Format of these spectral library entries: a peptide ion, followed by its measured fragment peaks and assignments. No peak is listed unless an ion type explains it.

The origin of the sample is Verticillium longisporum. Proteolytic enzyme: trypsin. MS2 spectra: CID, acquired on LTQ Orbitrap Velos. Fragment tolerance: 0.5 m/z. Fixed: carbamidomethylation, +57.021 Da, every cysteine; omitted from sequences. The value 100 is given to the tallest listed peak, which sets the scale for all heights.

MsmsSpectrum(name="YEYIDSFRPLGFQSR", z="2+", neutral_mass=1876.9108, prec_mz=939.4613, Mz=[456.11,589.10,597.89,753.29,786.54,793.42,804.41,805.51,900.22,930.38,1074.46,1075.63,1177.63,1178.75,1266.65,1703.73], int=[2.5,12.7,100.0,2.3,4.5,29.6,28.6,9.8,4.1,17.9,9.7,4.0,5.0,2.6,8.8,2.7], ion=["b3","y10-H2O(2+)","y10(2+)","b6-H2O","y7-H2O","y13(2+)","y7","y7+i","b7-H2O","p-H2O(2+)","b8","b8+i","y10-NH3","y10-NH3+i","b10-H2O","b14"])
Confidence: almost certain, 99%